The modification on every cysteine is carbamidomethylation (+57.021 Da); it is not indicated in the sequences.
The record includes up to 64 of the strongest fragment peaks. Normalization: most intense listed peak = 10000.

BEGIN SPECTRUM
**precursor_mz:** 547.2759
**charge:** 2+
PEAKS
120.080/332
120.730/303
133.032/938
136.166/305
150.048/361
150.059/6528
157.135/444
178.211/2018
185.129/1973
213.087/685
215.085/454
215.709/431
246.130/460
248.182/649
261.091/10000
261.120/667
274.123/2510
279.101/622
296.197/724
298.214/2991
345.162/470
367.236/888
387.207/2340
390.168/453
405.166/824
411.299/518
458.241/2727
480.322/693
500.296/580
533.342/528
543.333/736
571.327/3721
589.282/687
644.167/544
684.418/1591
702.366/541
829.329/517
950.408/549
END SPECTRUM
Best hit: IAILCLMEM (99%)
Modified residues: only the fixed ones; Chemical formula: C47H84N10O13S3; Calculated mass: 1092.5381 Da; Error: -0.8 ppm; Bond coverage: 7 of 8; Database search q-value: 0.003; Source protein: 26S proteasome non-ATPase regulatory subunit 13 (LOC118280467, A0A2H1VPB4); Location: 281-289; Observed mass: 1092.537 Da; Residues the ladder does not order: I1-A2
Fragment matches:
150.059: y1
279.101: y2
185.129: b2
298.214: b3
411.299: b4
571.327: b5
684.418: b6
261.091: y2-H2O
157.135: a2
543.333: a5
246.130: int. LC-CO
274.123: int. LC
387.207: int. ILC
405.166: int. CLM
500.296: int. ILCL

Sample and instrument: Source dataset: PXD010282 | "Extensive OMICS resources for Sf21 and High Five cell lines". The study's record names Spodoptera frugiperda and Trichoplusia ni. Sample details: strain: High Five; material: cells; extract: tryptic peptides, high pH reversed-phase prefractionated; method: MaxQuant Andromeda peak list, HCD FTMS. The digestion used trypsin. Fragment peaks have been charge-reduced to 1+ wherever their charge could be determined.